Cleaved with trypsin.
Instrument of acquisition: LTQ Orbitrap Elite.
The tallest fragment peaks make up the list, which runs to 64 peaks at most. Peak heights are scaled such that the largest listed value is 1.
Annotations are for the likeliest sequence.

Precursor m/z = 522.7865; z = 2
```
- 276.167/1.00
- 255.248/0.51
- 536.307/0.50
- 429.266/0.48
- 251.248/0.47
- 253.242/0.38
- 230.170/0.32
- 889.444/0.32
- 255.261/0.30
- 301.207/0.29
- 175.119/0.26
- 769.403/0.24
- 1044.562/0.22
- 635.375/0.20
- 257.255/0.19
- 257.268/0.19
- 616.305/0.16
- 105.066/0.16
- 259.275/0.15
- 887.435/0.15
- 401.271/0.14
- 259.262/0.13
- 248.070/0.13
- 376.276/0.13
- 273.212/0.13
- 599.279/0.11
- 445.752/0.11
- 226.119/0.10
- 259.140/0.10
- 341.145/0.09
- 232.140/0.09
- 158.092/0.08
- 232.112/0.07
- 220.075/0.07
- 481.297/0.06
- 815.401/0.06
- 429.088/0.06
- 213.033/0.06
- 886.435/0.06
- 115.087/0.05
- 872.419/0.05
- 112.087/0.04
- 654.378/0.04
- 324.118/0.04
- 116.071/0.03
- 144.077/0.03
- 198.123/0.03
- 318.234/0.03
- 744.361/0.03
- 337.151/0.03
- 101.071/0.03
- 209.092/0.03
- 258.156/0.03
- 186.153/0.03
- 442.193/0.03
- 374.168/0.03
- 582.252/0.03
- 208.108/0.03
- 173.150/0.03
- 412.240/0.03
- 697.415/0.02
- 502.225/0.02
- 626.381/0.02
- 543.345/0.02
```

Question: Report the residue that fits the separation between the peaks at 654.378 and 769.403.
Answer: Delta = 115.025; match: aspartate (D) (residue mass 115.027).

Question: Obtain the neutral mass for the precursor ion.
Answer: First m/z − 1.00728, then × 2: 1043.558 Da.

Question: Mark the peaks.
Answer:
- y1 +R, 175.119
- y2 +T, 276.167
- y5 +PQD, 616.305
- y6 +Q, 744.361
- b1 +(+229.16)-A, 301.207
- b2 +Q, 429.266
- b4 +PQ, 654.378
- b5 +D, 769.403
- y1-NH3, 158.092
- y2-H2O, 258.156
- y2-NH3, 259.140
- y3-NH3, 374.168
- y4-NH3, 502.225
- y5-NH3, 599.279
- b2-NH3, 412.240
- a1, 273.212
- a2, 401.271
- a4, 626.381
- precursor, 1044.562
- internal PQD, 341.145
- internal PQDT, 442.193
- Q immonium, 101.071
- R-NH3 immonium, 112.087
- cleaved tag, 230.170

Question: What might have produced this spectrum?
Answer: (+229.16)-AQPQDTR (prob. 0.98)

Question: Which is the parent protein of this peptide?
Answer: Splicing factor 3b, subunit 2 (A0A3Q2DP68), residues 831 to 837.

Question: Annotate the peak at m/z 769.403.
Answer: At m/z 769.403: b5, corresponding to the first 5 residues (AQPQD), charge 1+.

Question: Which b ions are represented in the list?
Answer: b1, b2, b4 and b5.